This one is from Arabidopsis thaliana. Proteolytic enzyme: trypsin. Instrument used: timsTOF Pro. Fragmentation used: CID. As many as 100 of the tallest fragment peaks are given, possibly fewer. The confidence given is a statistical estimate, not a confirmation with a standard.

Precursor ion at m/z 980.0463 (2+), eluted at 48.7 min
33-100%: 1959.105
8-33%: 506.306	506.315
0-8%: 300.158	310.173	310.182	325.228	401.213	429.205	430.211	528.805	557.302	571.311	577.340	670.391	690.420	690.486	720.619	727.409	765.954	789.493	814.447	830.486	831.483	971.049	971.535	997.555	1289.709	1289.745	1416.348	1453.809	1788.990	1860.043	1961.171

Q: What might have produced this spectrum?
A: VAEEKLGSQLDVLAPVKY
Conf.: almost certain, 99%

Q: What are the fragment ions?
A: [(310.173, "y2"), (506.306, "y4"), (577.340, "y5"), (690.420, "y6"), (789.493, "y7"), (1289.709, "y12"), (765.954, "y14 2+"), (830.486, "y15 2+"), (1788.990, "y16"), (1860.043, "y17"), (300.158, "b3"), (429.205, "b4"), (557.302, "b5"), (670.391, "b6"), (727.409, "b7"), (814.447, "b8"), (1453.809, "b14"), (971.049, "prec-H2O 2+"), (971.535, "prec-NH3 2+"), (1959.105, "prec"), (325.228, "int PVK")]

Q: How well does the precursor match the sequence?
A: From the calculated m/z, 980.0435, an error of +2.9 ppm follows.